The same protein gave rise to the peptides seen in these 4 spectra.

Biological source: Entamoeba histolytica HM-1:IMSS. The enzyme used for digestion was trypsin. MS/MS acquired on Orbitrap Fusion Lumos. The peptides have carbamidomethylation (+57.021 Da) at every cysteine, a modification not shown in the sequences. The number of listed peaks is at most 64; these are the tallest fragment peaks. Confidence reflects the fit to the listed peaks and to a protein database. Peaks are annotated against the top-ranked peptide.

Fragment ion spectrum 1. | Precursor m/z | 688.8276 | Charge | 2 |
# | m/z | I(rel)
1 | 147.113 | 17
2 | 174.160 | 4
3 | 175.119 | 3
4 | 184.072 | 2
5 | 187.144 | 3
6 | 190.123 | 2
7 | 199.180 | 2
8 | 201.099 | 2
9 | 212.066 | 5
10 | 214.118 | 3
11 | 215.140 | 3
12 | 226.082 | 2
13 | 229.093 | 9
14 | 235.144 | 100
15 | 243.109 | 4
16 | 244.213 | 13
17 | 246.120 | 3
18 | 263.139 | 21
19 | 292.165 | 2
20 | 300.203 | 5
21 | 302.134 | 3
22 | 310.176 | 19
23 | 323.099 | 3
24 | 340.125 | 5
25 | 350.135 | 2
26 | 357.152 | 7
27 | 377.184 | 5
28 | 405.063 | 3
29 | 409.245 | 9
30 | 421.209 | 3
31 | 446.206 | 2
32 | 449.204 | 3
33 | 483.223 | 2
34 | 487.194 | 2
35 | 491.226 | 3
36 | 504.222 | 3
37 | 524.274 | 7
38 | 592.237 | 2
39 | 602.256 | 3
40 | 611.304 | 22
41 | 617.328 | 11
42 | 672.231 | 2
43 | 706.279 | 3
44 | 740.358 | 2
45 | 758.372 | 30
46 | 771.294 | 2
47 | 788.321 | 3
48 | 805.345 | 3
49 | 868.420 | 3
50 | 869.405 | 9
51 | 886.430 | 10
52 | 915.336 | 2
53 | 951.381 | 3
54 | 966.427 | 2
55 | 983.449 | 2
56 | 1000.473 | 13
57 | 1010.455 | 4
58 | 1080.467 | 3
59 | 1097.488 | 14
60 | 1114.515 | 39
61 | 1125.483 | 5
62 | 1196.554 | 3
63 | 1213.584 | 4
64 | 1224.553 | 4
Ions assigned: y1 +K = 147.113 | y2 +Y = 310.176 | y3 +V = 409.245 | y4 +D = 524.274 | y5 +S = 611.304 | y6 +F = 758.372 | y7 +Q = 886.430 | y8 +N = 1000.473 | y9 +N = 1114.515 | y10 +V = 1213.584 | b2 +YV = 263.139 | b3 +N = 377.184 | b4 +N = 491.226 | y2-H2O = 292.165 | y6-H2O = 740.358 | y7-H2O = 868.420 | y7-NH3 = 869.405 | y8-NH3 = 983.449 | y9-NH3 = 1097.488 | y10-NH3 = 1196.554 | b5-NH3 = 602.256 | b8-NH3 = 951.381 | a2 = 235.144 | NN-CO internal = 201.099 | VN internal = 214.118 | NN internal = 229.093 | NQ internal = 243.109 | SDV internal = 302.134 | FSD internal = 350.135 | NNQ internal = 357.152 | FSDV internal = 449.204 | NNQF internal = 504.222
Best hit: YVNNQFSDVYK, firm

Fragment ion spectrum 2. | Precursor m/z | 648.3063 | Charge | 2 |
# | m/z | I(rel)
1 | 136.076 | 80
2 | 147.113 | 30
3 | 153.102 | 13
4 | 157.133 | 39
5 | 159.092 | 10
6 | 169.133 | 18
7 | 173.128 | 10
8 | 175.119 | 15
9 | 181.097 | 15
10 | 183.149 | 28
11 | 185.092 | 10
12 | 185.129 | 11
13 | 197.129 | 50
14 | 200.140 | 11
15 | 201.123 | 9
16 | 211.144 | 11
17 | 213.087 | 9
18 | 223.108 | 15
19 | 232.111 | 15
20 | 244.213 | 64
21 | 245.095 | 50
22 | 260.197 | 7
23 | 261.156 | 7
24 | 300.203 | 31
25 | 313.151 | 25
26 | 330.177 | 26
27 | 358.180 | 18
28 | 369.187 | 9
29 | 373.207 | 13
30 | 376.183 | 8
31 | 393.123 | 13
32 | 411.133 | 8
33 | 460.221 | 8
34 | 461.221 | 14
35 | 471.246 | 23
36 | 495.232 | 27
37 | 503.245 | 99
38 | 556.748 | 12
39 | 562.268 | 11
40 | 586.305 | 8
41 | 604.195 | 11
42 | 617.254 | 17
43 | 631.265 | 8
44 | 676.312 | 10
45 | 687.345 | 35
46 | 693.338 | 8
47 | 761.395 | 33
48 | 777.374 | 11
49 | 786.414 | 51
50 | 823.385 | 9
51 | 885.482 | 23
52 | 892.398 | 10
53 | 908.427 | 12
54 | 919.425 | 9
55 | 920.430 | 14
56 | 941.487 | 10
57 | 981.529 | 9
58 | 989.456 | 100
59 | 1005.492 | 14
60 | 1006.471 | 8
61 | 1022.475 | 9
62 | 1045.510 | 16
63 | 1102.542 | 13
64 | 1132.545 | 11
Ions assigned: y1 +R = 175.119 | y5 = 687.345 | y6 +V = 786.414 | y7 +V = 885.482 | y8 +C = 1045.510 | y9 +S = 1132.545 | b3 +YSC = 411.133 | b3-H2O = 393.123 | a2 = 223.108 | CVVT internal = 460.221 | Y immonium = 136.076
Best hit: YSCVVTTFYR, firm

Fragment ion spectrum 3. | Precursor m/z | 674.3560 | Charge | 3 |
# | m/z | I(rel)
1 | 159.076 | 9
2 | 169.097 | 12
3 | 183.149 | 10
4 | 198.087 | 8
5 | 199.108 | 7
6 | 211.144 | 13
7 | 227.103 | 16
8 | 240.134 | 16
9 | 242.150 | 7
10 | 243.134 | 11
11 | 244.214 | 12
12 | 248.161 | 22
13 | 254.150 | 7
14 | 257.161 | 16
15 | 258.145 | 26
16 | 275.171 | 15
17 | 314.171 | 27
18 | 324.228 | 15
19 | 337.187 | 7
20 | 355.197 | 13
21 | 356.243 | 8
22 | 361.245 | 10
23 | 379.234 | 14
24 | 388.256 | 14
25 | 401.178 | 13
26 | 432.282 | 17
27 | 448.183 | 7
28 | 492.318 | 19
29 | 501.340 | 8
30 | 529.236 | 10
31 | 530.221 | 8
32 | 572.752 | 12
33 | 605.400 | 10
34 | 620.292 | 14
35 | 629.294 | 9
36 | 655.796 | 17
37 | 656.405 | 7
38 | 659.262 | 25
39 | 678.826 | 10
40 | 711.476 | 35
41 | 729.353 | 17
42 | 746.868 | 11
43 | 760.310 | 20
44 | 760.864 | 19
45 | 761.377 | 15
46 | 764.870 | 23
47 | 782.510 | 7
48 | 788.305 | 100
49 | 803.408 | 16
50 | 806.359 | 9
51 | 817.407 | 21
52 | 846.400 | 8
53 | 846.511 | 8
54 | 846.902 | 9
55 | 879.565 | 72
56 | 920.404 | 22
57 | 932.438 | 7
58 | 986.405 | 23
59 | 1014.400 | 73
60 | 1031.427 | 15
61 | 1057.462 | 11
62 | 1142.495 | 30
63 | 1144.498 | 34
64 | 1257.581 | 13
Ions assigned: y2 +QK = 275.171 | y3 +I = 388.256 | y4 +I = 501.340 | y6 +PI = 711.476 | y6^2+ = 356.243 | y7 +A = 782.510 | y8 +P = 879.565 | b3 +RED = 401.178 | b4 +E = 530.221 | b5 +E = 659.262 | b6 +E = 788.305 | b8 +PE = 1014.400 | b9 +K = 1142.495 | b11^2+ +PA = 655.796 | b13^2+ +PI = 760.864 | b14^2+ +I = 817.407 | y2-H2O = 257.161 | y2-NH3 = 258.145 | a6 = 760.310 | a8 = 986.405 | PA internal = 169.097 | PI-CO internal = 183.149 | EP-CO internal = 199.108 | PI internal = 211.144 | EP internal = 227.103 | IQ internal = 242.150 | PII internal = 324.228 | PEK-H2O internal = 337.187 | PEK internal = 355.197 | PAPI internal = 379.234 | PAPII internal = 492.318 | PAPIII internal = 605.400
Best hit: REDEEEPEKPAPIIIQK, firm
Likely also present: ASGNYATVISHNADNETTR [z=3] - b2 = 159.076 | y7 = 806.359 | y8 = 920.404 | y9 = 1057.462 | y10 = 1144.498 | y11 = 1257.581

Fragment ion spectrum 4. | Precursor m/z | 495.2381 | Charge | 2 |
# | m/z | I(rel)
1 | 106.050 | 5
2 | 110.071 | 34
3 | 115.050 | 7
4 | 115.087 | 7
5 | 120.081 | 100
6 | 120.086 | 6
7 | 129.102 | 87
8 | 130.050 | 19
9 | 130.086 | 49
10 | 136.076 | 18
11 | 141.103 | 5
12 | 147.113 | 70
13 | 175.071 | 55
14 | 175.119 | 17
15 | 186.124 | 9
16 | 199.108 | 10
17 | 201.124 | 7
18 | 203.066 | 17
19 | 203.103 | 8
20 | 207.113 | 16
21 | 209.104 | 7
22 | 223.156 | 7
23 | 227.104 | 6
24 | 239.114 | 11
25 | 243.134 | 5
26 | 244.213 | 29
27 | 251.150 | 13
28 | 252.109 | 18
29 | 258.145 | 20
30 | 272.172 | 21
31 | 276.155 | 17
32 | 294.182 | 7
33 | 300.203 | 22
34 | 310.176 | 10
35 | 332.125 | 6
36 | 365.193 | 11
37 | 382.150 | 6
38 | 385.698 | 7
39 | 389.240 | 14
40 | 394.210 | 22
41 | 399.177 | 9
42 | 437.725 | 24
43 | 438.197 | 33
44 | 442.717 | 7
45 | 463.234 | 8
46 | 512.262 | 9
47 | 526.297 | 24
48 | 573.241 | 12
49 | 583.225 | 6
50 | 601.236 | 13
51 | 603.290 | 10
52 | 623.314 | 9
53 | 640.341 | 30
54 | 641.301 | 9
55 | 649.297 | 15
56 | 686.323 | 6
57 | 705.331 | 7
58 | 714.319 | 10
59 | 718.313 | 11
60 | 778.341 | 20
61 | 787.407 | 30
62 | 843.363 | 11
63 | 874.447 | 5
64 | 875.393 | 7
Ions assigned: y1 +K = 147.113 | y2 +E = 276.155 | y3 +L = 389.240 | y4 +H = 526.297 | y5 +N = 640.341 | y6 +F = 787.407 | y6^2+ = 394.210 | y7 +S = 874.447 | y7^2+ = 437.725 | b2 +DS = 203.066 | b5 +FNH = 601.236 | b6 +L = 714.319 | b7 +E = 843.363 | y1-H2O = 129.102 | y1-NH3 = 130.086 | y2-H2O = 258.145 | y5-NH3 = 623.314 | y6-NH3^2+ = 385.698 | b3-H2O = 332.125 | b5-H2O = 583.225 | a2 = 175.071 | a5 = 573.241 | a6 = 686.323 | HL-CO internal = 223.156 | LE internal = 243.134 | HL internal = 251.150 | NH internal = 252.109 | NHL internal = 365.193 | FNH internal = 399.177 | FNHL internal = 512.262 | H immonium = 110.071 | F immonium = 120.081
Best hit: DSFNHLEK, firm

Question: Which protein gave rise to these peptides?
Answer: Ras-related protein Rab-7b (EHI_082070, A0A8U0WNY7).

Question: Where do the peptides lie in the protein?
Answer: YVNNQFSDVYK (27-37), YSCVVTTFYR (69-78), DSFNHLEK (93-100), REDEEEPEKPAPIIIQK (177-193).

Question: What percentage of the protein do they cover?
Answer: They cover 46 of 204 residues (23%).